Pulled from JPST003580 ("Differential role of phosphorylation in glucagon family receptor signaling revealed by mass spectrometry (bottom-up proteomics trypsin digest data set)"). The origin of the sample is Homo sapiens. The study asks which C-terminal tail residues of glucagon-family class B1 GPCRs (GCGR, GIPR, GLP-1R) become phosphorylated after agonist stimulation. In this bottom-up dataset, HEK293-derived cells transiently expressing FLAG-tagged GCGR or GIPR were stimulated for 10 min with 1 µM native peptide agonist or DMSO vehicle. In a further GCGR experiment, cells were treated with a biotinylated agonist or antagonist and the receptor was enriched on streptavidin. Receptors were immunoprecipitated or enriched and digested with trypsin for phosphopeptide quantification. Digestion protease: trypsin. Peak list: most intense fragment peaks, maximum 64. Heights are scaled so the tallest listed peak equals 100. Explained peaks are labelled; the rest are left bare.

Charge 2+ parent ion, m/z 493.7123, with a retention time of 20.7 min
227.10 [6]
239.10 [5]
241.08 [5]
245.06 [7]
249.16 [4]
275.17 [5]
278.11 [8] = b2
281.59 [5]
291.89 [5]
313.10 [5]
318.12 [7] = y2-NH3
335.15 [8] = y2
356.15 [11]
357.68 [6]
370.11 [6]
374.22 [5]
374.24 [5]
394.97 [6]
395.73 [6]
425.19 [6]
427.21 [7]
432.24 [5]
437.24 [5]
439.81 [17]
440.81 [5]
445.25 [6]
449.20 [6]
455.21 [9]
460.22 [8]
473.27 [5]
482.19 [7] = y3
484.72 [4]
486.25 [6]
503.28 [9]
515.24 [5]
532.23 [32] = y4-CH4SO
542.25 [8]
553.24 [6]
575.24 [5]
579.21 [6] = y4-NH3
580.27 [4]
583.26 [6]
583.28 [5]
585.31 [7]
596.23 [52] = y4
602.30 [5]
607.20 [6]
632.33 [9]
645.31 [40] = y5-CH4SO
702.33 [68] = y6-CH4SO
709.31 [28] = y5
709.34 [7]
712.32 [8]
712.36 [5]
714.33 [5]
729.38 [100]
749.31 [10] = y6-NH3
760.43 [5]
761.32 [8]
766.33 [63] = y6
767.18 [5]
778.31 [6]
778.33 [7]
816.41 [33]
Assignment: (cam)-YGLNM(ox)C(cam)R [85%]; or none of these [15%]
Molecular formula: C39H63N13O13S2 | Monoisotopic mass: 985.4110 Da | Precursor mass error: -0.9 ppm | Bond coverage: 5 of 6 | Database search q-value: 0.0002 | Source protein: Small ribosomal subunit protein uS14 (RPS29, P62273) | Neutral mass: 985.410 Da